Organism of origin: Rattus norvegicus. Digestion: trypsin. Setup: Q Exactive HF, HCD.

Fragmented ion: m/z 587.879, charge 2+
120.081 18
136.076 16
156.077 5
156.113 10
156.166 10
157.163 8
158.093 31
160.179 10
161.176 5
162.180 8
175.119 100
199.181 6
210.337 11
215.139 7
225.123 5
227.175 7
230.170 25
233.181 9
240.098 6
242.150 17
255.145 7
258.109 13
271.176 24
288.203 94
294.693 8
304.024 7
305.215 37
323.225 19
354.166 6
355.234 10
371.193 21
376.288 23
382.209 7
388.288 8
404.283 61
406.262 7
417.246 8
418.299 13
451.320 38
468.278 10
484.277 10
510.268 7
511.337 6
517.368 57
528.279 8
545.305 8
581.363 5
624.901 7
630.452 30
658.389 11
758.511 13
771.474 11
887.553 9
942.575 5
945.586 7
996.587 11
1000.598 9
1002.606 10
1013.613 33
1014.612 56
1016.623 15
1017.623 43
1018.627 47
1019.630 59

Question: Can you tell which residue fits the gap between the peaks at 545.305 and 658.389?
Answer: Between the peaks lies a gap of 113.084, matching leucine or isoleucine (L/I), for which the residue mass is 113.084.

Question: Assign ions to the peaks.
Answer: 175.12: y1 +R; 288.20: y2 +L; 417.25: y3 +E; 545.31: y4 +Q; 658.39: y5 +L; 771.47: y6 +I; 404.28: b1 +(+304.21)-V; 517.37: b2 +I; 630.45: b3 +L; 758.51: b4 +Q; 887.55: b5 +E; 158.09: y1-NH3; 271.18: y2-NH3; 528.28: y4-NH3; 376.29: a1; 199.18: IL-CO internal; 227.18: IL internal; 240.10: QE-H2O internal; 242.15: LQ internal; 258.11: QE internal; 355.23: ILQ internal; 371.19: LQE internal; 484.28: ILQE internal; 305.22: intact tag

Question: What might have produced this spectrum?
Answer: (+304.21)-VILQELR
Probability: 99%

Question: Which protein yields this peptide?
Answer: Ubiquitin conjugating enzyme E2 V1 (Ube2v1l1, A0ABK0LZ33), residues 343 to 349; it is shared, with other genes numbering 2.

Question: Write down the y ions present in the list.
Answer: y1, y2, y3, y4, y5 and y6.